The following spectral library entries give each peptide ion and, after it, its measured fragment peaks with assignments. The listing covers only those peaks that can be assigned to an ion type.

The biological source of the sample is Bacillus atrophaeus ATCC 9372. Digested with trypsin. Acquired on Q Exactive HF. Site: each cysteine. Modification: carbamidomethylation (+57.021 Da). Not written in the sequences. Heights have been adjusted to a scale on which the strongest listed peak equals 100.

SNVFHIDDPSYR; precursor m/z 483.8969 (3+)
110.071 40.58 H immonium
120.081 60.01 F immonium
136.075 8.93 Y immonium
175.118 19.01 y1
185.056 7.60 b2-NH3
202.081 26.34 b2
261.636 18.91 y4++
285.134 15.16 int FH
338.179 17.18 y2
425.212 23.91 y3
481.203 16.55 int HIDD
501.733 21.80 y8++
522.266 100.00 y4
568.245 11.16 b5-NH3
637.292 7.29 y5
752.315 18.87 y6
865.410 26.90 y7
Confidence: confident, 99%

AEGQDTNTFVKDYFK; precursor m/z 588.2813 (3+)
129.102 32.50 y1-H2O
130.086 14.49 y1-NH3
136.076 17.72 Y immonium
147.113 26.39 y1
173.092 100.00 a2
186.088 16.21 int GQ
201.086 47.68 b2
216.098 9.07 int TN
294.181 14.82 y2
457.243 19.57 y3
554.259 7.17 y4-H2O
572.270 24.74 y4
581.299 7.82 y9++
631.821 12.15 y10++
689.336 19.36 y11++
700.365 23.95 y5
744.855 12.33 y12-NH3++
781.869 20.26 y13++
799.438 17.27 y6
946.501 20.10 y7
1047.548 14.97 y8
1377.669 8.15 y11
Confidence: confident, 99%

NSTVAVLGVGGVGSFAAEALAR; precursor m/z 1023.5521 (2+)
175.118 17.88 y1
202.081 11.36 b2
285.122 20.58 b3-H2O
384.186 13.28 b4-H2O
430.273 8.69 y4
455.223 11.57 b5-H2O
473.234 18.51 b5
554.289 16.15 b6-H2O
572.301 14.45 b6
725.384 10.14 b8-NH3
992.514 37.72 y10
1148.606 32.74 y12
1205.628 100.00 y13
1304.678 22.80 y14
1361.717 95.07 y15
1474.799 53.22 y16
1573.842 14.66 y17
1644.881 18.70 y18
Confidence: confident, 99%

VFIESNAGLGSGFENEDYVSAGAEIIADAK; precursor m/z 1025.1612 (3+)
218.149 13.42 y2
219.150 13.05 a2
244.092 5.63 int EN
247.144 18.68 b2
333.176 10.00 y3
359.119 6.73 int NED
360.227 9.12 b3
371.193 6.35 int GAEI
404.212 23.66 y4
489.269 7.05 b4
517.298 22.64 y5
630.382 11.77 y6
759.429 13.28 y7
761.383 12.74 b7
801.377 7.82 b8-NH3
818.395 6.87 b8
830.455 11.78 y8
887.481 63.43 y9
931.492 13.81 b9
958.517 36.62 y10
1045.550 100.00 y11
1144.621 32.28 y12
1279.624 7.63 b13
1307.686 9.86 y13
1422.710 9.34 y14
Confidence: confident, 99%